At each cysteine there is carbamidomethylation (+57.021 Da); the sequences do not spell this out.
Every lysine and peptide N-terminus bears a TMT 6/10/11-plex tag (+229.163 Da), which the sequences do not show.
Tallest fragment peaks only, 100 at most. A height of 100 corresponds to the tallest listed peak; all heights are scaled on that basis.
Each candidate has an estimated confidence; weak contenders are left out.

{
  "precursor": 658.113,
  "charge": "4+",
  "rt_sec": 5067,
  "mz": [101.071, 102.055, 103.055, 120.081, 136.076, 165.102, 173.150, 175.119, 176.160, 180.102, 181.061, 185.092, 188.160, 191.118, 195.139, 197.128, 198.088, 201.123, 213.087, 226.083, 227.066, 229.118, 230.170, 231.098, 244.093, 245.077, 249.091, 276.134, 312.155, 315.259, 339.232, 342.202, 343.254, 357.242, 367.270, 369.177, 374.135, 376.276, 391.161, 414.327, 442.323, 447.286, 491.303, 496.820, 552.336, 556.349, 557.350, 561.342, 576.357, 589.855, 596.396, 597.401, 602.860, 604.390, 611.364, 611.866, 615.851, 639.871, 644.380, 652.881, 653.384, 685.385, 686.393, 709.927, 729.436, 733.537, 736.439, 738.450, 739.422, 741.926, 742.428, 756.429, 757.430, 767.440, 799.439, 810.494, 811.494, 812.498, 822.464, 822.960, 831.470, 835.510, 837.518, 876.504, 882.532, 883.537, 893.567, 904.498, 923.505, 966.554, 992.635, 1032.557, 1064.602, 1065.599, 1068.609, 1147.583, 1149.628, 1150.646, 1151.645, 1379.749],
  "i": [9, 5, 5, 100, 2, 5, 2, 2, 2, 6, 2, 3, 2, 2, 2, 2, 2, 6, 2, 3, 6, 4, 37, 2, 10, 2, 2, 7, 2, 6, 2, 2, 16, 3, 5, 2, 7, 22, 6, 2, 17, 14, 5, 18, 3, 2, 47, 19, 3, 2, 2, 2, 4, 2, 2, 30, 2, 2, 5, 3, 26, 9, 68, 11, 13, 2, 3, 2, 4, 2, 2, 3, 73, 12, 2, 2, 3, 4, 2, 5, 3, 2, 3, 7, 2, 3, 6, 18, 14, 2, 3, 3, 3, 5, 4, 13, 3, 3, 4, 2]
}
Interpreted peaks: 376.276 = y1, 733.537 = y2, 367.270 = y2++, 893.567 = y3, 447.286 = y3++, 992.635 = y4, 496.820 = y4++, 561.342 = y5++, 611.866 = y6++, 685.385 = y7++, 741.926 = y8++, 799.439 = y9++, 343.254 = b1, 442.323 = b2, 557.350 = b3, 686.393 = b4, 757.430 = b5, 904.498 = b6, 1032.557 = b7, 1147.583 = b8, 552.336 = y5-H2O++, 602.860 = y6-H2O++, 653.384 = y7-CH4SO++, 709.927 = y8-CH4SO++, 767.440 = y9-CH4SO++, 739.422 = b5-H2O, 315.259 = a1, 414.327 = a2, 729.436 = a5, 876.504 = a6, 201.123 = int(DL-CO), 213.087 = int(TE-H2O), 227.066 = int(DE-H2O), 229.118 = int(DL), 231.098 = int(TE), 244.093 = int(QD), 245.077 = int(DE), 249.091 = int(M(ox)T), 276.134 = int(FQ), 391.161 = int(FQD), 101.071 = immonium Q, 102.055 = immonium E, 120.081 = immonium F, 230.170 = intact tag, 742.428 = y8++ M+1
Putative peptide: LVDEAFQDLM(ox)TEVCKK
Conf.: almost certain, 99%
Formula: C107[13C]12H196N23[15N]3O35S2 | Monoisotopic mass: 2628.4111 Da | Explained intensity: 80% | Backbone bonds with an ion: 15 of 15 | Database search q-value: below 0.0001 | Protein's organism: Mus musculus

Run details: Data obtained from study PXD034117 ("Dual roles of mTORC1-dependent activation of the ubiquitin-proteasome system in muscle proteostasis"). The sample under study is from Mus musculus. Sample details: material: skeletal muscle. Proteins were cut into peptides with trypsin. Acquisition instrument: Q Exactive HF.